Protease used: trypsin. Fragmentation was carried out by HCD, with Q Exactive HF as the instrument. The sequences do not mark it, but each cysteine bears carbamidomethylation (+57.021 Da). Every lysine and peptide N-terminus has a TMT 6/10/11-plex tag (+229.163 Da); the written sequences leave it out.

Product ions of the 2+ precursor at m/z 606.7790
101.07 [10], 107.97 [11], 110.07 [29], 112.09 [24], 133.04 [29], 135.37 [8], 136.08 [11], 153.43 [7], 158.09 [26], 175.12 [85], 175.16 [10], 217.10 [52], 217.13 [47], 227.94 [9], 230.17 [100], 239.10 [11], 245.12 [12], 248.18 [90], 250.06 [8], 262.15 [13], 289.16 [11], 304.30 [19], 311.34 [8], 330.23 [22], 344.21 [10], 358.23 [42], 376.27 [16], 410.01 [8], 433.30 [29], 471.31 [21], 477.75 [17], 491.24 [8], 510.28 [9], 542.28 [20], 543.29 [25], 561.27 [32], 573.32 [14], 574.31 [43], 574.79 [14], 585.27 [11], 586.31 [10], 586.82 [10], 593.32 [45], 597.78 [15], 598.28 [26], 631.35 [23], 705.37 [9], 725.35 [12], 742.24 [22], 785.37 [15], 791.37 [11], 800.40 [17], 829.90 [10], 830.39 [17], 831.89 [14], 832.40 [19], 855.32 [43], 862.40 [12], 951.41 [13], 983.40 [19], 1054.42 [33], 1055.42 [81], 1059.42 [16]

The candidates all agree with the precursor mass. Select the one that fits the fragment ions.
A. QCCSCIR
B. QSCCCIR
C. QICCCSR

Candidate C: QICCCSR. How many b and y ions does each candidate match? 3 for A, 3 for B and 9 for C.

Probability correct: 0.99
Fragment ions: immonium Q = 101.07, immonium R-NH3 = 112.09, immonium C(cam) = 133.04, y1-NH3 = 158.09, y1 = 175.12, cleaved tag = 230.17, y2-NH3 = 245.12, y2 = 262.15, a1 = 330.23, b1 = 358.23, b2 = 471.31, p-H2O(2+) = 597.78, b3 = 631.35, y5 = 742.24, b4 = 791.37, y6 = 855.32, b5 = 951.41